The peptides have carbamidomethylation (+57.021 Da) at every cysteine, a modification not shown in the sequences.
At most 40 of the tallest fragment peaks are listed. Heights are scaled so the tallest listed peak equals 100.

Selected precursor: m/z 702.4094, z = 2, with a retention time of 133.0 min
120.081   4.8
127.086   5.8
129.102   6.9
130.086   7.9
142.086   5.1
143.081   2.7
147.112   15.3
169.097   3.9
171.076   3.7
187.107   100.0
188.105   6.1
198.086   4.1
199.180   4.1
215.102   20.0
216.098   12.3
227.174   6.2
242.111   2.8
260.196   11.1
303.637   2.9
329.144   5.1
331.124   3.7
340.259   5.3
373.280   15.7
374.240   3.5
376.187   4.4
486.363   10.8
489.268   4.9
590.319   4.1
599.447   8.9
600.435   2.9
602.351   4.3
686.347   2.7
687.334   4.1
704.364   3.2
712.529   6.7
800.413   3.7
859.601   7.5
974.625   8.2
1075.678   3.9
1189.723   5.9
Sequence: DVNTDFLLILLK
Est. probability: 0.99
Other possibilities: none close
Modifications: none; Molecular formula: C66H110N14O19; Calculated mass: 1402.8072 Da; Precursor mass error: -2.1 ppm; Matched intensity: 83%; Bond coverage: 10 of 11; Protein match: ATP-dependent RNA helicase DHX30 (DHX30, Q7L2E3); Position in protein: 565-576
Peak assignments: y1 at 147.11, y2 at 260.20, y3 at 373.28, y4 at 486.36, y5 at 599.45, y6 at 712.53, y7 at 859.60, y8 at 974.63, y9 at 1075.68, y10 at 1189.72, b2 at 215.10, b3 at 329.14, y1-H2O at 129.10, y1-NH3 at 130.09, a2 at 187.11, int(NT-H2O) at 198.09, int(LL-CO) at 199.18, int(NT) at 216.10, int(LL) at 227.17, int(NTD) at 331.12, int(LLI) at 340.26, int(FLL) at 374.24, int(DFL) at 376.19, int(DFLL) at 489.27, imm F at 120.08

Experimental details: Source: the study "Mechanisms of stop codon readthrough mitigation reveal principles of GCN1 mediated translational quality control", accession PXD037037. Species in the dataset: Caenorhabditis elegans and Homo sapiens. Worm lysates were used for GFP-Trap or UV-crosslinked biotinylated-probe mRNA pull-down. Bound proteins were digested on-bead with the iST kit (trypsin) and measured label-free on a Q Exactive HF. For digestion, trypsin was used. Instrument: Q Exactive HF, HCD.